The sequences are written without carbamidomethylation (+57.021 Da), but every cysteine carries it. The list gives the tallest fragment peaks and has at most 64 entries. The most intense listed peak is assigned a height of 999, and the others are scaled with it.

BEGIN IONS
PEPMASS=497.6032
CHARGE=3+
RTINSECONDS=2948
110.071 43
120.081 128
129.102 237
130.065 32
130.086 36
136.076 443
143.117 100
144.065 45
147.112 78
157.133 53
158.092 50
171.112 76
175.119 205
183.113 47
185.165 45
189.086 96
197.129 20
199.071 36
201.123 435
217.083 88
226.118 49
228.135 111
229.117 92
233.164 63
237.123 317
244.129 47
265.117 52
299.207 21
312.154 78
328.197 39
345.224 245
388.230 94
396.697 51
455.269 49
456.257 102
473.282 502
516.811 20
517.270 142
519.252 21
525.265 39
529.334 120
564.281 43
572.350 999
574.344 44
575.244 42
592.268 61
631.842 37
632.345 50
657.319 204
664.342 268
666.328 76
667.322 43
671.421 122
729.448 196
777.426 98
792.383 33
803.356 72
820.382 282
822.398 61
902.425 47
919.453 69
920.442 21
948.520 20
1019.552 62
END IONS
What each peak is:
175.12,y1
345.22,y3
473.28,y4
572.35,y5
671.42,y6
948.52,y8
1019.55,y9
631.84,y11++
229.12,b2
657.32,b6
820.38,b7
919.45,b8
158.09,y1-NH3
328.20,y3-NH3
455.27,y4-H2O
456.26,y4-NH3
525.27,b5-H2O
803.36,b7-NH3
902.43,b8-NH3
201.12,a2
792.38,a7
143.12,GL-CO internal
171.11,GL internal
228.14,VQ internal
244.13,DK internal
136.08,Imm-Y
632.35,y11++ isotope
Top candidate: DIDKANYVVQGLR
Confidence in the match: very strong, 99%
Elemental formula: C65H107N19O21
Calculated monoisotopic mass: 1489.7889 Da
Bonds covered: 9 of 12

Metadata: Biological source: Nasonia vitripennis. Protein digestion was performed with trypsin. Mass spectrometer used: Q Exactive HF.